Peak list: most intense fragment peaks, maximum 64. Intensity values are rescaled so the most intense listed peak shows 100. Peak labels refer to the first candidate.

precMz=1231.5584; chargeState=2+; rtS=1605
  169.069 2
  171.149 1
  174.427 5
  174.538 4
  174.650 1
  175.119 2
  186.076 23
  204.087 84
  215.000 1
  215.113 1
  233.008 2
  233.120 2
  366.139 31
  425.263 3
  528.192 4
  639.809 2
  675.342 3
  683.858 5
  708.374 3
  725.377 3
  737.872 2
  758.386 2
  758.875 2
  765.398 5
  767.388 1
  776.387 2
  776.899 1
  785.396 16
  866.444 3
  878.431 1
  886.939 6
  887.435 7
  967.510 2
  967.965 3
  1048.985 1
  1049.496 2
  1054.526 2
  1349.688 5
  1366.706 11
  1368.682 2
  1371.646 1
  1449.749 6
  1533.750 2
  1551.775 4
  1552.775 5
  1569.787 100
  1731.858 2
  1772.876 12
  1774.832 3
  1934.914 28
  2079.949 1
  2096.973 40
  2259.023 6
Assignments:
- y1 +R, 175.119
- y3 +HL, 425.263
- y6 +PGE, 708.374
- y7 +G, 765.398
- y8 +T, 866.444
- y10 +ST, 1054.526
- a2, 171.149
- oxonium HexNAc-H2O, 186.076
- oxonium HexNAc, 204.087
- oxonium HexHexNAc, 366.139
- oxonium Hex2HexNAc, 528.192
- Y0++, 683.858
- Y1++, 785.396
- Y2++, 886.939
- Y3++, 967.965
- Y4++, 1048.985
- Y0, 1366.706
- Y1, 1569.787
- Y2, 1772.876
- Y3, 1934.914
- Y4, 2096.973
- Y5, 2259.023
- Y2++ 13C, 887.435
Candidate: VVN(+1095.40)STTGPGEHLR, very likely, 90%
Formula: C99H164N22O50; Intensity explained: 85%; Backbone bonds with an ion: 6 of 12; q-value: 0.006; Source protein: Thrombospondin-1 (Thbs1, P35441); Position in protein: 1065-1077; Taxon: Mus musculus; Measured neutral mass: 2461.102 Da; Residues the ladder does not order: V1-N3, S4-T5, P8-E10, H11-L12

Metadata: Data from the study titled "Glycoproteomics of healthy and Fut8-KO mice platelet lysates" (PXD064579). Organism: Mus musculus. Proteolysis was carried out with trypsin. The instrument in this experiment was Orbitrap Exploris 480; ions were fragmented by HCD.